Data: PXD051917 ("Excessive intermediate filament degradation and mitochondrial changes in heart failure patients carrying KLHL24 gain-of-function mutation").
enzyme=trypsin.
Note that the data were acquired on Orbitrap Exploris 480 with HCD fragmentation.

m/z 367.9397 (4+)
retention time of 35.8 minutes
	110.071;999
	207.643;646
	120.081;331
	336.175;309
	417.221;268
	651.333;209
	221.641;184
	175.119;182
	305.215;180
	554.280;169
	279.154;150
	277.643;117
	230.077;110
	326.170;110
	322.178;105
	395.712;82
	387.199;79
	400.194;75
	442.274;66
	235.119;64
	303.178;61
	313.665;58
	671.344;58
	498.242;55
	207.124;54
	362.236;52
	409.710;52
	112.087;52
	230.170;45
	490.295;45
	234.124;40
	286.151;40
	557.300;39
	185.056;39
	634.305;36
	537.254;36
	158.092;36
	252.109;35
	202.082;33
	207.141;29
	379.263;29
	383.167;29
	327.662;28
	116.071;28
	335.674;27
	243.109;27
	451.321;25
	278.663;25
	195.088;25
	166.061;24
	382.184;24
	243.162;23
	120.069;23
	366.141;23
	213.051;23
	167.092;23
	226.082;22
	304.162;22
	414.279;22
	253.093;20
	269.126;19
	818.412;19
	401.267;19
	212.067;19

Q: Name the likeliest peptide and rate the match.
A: [+304.2071]-HDNFPHNQR (0.99)

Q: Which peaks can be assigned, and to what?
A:
- 110.07: imm(H)
- 112.09: imm(R-17)
- 120.08: imm(F)
- 158.09: y1-17
- 175.12: y1
- 202.08: int DN-28
- 207.12: int PH-28
- 221.64: b1^2+
- 230.08: int DN
- 235.12: int PH
- 243.11: int NQ
- 252.11: int HN
- 277.64: y4^2+
- 279.15: b2^2+
- 286.15: y2-17
- 303.18: y2
- 305.22: whole tag
- 326.17: y5^2+
- 327.66: b3-17^2+
- 336.18: b3^2+
- 382.18: int FPH
- 400.19: y3-17
- 409.71: b4^2+
- 414.28: a1
- 417.22: y3
- 442.27: b1
- 537.25: y4-17
- 554.28: y4
- 557.30: b2
- 634.31: y5-17
- 651.33: y5
- 671.34: b3
- 818.41: b4

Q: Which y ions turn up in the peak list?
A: y1, y2, y3, y4 and y5.

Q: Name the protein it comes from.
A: Translin-associated protein X (TSNAX, Q99598), residues 15 to 23.

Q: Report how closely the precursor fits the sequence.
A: theoretical_mz=367.9396; error=+0.3 ppm.

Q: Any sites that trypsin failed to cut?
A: It has none.